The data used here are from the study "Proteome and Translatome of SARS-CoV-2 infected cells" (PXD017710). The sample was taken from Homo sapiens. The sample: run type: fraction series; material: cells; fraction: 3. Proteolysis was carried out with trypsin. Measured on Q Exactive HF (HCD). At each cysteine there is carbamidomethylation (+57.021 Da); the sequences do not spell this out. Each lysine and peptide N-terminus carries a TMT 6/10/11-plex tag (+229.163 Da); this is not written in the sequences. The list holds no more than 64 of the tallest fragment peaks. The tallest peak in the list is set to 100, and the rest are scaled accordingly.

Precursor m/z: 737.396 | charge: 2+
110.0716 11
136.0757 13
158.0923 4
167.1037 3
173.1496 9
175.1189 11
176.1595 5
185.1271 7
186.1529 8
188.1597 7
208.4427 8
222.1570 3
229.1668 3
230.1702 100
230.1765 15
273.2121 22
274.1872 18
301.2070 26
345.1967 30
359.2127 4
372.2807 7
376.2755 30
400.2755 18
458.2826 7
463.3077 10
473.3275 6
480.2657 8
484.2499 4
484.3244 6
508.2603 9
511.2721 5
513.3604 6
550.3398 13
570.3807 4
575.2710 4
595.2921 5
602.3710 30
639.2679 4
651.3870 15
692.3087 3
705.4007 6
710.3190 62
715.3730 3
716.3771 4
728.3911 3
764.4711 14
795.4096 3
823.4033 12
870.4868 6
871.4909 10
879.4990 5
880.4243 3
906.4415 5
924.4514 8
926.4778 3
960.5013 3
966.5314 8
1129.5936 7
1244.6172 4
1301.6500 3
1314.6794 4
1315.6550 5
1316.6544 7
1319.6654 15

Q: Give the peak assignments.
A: {"376.2755": "y1+", "463.3077": "y2+", "550.3398": "y3+", "651.3870": "y4+", "764.4711": "y5+", "879.4990": "y6+", "966.5314": "y7+", "1129.5936": "y8+", "345.1967": "b1+", "508.2603": "b2+", "595.2921": "b3+", "710.3190": "b4+", "823.4033": "b5+", "924.4514": "b6+", "692.3087": "b4-H2O+", "906.4415": "b6-H2O+", "480.2657": "a2+", "795.4096": "a5+", "728.3911": "parent-H2O++", "136.0757": "immonium Y", "230.1702": "whole tag"}

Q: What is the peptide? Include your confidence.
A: DYSDITSSK (secure)

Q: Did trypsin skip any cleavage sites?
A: Missed cleavages: none.

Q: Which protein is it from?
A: Transcription initiation factor IIE subunit beta (GTF2E2, P29084), residues 283 to 291.

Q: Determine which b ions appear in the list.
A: b1, b2, b3, b4, b5 and b6.

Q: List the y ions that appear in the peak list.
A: y1, y2, y3, y4, y5, y6, y7 and y8.